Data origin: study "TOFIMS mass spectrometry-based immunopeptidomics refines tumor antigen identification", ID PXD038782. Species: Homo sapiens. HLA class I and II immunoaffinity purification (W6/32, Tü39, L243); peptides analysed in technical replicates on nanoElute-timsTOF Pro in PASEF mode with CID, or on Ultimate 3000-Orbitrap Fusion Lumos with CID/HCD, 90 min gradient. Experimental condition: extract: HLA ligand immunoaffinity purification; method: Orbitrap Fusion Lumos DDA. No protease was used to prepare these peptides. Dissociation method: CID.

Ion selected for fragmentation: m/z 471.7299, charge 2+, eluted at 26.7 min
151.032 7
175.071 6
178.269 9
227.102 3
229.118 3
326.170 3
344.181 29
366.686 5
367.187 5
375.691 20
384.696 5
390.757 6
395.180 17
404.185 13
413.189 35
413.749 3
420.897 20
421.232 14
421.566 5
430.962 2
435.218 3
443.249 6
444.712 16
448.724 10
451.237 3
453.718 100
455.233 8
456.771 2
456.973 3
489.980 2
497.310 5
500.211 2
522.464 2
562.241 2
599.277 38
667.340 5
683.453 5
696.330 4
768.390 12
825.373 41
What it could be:
#1 SSTSHVPEV [0.99]
Mods: none; Calculated mass: 941.4454 Da; Intensity explained: 47%; Protein: Fatty acid synthase (FASN, P49327); Protein's organism: Homo sapiens; Observed mass: 941.445 Da; Order taken from the database: S4-H5
Identified fragments: 175.071 is b2+ | 227.102 is internal PE | 229.118 is y2-H2O+ | 326.170 is y3-H2O+ | 344.181 is y3+ | 375.691 is y7-H2O++ | 384.696 is y7++ | 404.185 is b8-H2O++ | 413.189 is b8++ | 443.249 is y4+ | 500.211 is b5+ | 599.277 is b6+ | 667.340 is y6+ | 696.330 is b7+ | 768.390 is y7+ | 825.373 is b8+